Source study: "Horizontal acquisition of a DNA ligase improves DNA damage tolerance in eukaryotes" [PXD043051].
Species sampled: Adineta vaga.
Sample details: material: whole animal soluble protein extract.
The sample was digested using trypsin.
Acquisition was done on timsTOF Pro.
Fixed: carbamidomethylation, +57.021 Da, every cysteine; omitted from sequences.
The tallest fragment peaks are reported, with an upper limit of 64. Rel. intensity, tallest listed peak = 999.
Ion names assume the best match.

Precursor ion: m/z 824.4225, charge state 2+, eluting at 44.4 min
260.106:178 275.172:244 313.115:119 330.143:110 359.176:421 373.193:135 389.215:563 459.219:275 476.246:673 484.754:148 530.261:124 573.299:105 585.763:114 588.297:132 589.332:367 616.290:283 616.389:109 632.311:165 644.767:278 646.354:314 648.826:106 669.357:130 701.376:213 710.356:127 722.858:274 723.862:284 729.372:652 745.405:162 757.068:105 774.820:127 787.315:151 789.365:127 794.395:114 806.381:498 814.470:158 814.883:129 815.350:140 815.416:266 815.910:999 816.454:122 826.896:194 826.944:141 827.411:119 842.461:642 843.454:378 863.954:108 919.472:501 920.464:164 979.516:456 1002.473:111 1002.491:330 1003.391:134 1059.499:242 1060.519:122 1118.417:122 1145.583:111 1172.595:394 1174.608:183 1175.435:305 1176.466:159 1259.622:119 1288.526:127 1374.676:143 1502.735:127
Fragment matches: {"275.172": "y3", "330.143": "int SNAG", "389.215": "y4", "459.219": "y5-17", "476.246": "y5", "530.261": "b9^2", "588.297": "a5", "589.332": "y6", "616.290": "b5", "646.354": "y7", "701.376": "a6", "722.858": "b13^2", "729.372": "b6", "789.365": "y8-17", "806.381": "y8", "815.416": "precursor-18^2", "815.910": "precursor-17^2", "842.461": "b7", "919.472": "y9", "1002.491": "b8", "1059.499": "b9", "1172.595": "b10", "1259.622": "b11"}
Proposed peptides: {"RGECLLLCGISNAGK": "99%"}
PTMs: only the fixed ones
Molecular formula: C67H118N22O22S2
Cleavages seen: 9 of 14
Observed mass: 1646.830 Da
Stretches of unproven order: R1-L5, G14-K15